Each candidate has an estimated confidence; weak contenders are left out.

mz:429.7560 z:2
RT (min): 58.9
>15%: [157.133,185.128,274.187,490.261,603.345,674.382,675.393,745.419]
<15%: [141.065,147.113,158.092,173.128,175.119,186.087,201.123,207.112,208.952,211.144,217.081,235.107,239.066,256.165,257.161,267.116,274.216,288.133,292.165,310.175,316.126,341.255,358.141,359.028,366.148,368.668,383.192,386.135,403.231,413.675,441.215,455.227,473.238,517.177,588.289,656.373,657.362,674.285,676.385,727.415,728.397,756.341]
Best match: IAAISEVR (very strong, 99%)
Modified residues: none; Formula: C37H67N11O12; Calculated monoisotopic mass: 857.4971 Da; Precursor mass error: +0.4 ppm; Intensity explained: 75%; Bonds covered: 7 of 7; Measured neutral mass: 857.497 Da; Stretches of unproven order: none
Assignments:
  175.119 y1
  274.187 y2
  403.231 y3
  490.261 y4
  603.345 y5
  674.382 y6
  745.419 y7
  185.128 b2
  256.165 b3
  158.092 y1-NH3
  257.161 y2-NH3
  473.238 y4-NH3
  656.373 y6-H2O
  657.362 y6-NH3
  727.415 y7-H2O
  728.397 y7-NH3
  157.133 a2
  173.128 internal IS-CO
  201.123 internal IS
  217.081 internal SE

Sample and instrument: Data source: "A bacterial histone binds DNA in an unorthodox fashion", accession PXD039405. Experimental condition: organism: Bdellovibrio bacteriovorus; material: cells; extract: whole cell extract; method: Q Exactive, HCD, 120 min gradient. Digestion protease: trypsin. Tandem mass spectra were obtained by HCD.